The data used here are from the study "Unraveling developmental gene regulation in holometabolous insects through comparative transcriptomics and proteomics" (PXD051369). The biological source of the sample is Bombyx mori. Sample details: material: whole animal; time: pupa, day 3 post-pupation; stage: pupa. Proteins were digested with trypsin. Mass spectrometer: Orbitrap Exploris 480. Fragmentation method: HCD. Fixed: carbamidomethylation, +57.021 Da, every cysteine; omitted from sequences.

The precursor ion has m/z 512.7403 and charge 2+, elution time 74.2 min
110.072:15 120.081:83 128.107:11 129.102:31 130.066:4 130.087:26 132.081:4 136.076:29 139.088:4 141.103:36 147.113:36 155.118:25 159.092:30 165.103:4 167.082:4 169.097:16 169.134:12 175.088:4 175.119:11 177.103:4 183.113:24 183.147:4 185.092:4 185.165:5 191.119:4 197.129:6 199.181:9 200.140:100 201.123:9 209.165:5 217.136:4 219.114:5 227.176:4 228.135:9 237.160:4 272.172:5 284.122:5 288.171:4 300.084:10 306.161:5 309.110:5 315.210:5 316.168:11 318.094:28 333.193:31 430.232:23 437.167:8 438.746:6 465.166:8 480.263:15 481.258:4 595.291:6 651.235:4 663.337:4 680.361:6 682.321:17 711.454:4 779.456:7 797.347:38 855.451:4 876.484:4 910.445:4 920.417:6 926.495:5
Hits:
* NIDSDFWK, very strong, 99%
Precursor error: -0.1 ppm | Intensity explained: 55% | Taxon: Bombyx mori | Measured neutral mass: 1023.466 Da | Residues whose order the peaks leave open: N1-I2
Interpreted peaks: Imm-F = 120.08; y1-H2O = 129.10; y1-NH3 = 130.09; y1 = 147.11; Imm-W = 159.09; a2 = 200.14; b2 = 228.14; DSD-H2O internal = 300.08; y2-NH3 = 316.17; DSD internal = 318.09; y2 = 333.19; DSDF internal = 465.17; y3 = 480.26; y4 = 595.29; y5 = 682.32; y6 = 797.35